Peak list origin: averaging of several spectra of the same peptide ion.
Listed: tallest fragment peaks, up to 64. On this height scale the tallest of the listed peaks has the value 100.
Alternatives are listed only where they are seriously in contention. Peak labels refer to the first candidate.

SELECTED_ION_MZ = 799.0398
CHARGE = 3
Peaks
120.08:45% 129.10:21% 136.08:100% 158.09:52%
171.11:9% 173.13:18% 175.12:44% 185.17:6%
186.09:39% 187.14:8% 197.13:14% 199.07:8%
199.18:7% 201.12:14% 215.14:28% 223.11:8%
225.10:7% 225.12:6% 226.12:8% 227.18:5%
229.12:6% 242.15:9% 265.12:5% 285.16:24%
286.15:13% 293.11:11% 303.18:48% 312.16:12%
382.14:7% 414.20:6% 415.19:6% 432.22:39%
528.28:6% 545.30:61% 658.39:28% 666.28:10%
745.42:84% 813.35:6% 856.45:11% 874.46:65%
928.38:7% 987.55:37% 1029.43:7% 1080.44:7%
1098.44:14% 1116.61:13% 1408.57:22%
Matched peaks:
  175.12 y1
  303.18 y2
  432.22 y3
  545.30 y4
  658.39 y5
  745.42 y6
  874.46 y7
  987.55 y8
  186.09 b2
  285.16 b3
  666.28 b6
  813.35 b7
  928.38 b8
  1029.43 b9
  1408.57 b12
  286.15 y2-NH3
  414.20 y3-H2O
  415.19 y3-NH3
  528.28 y4-NH3
  856.45 y7-H2O
  158.09 a2
  171.11 int. AV
  173.13 int. SL-CO
  199.18 int. LL-CO
  201.12 int. SL
  227.18 int. LL
  229.12 int. VE
  265.12 int. YE-CO
  293.11 int. YE
  382.14 int. EN(deam)H
  120.08 imm F
  136.08 imm Y
Peptide candidates:
1) NAVEN(deam)HFDTSYELESLLEQR: 0.99
Mods: deamidation on N5 | Monoisotopic mass: 2394.0975 Da | Matched intensity: 83% | Taxon: Escherichia coli | Order not shown by the fragments: N1-A2, E4-H6, S10-E12

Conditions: The sample was obtained from Escherichia coli. Fragmentation used: HCD.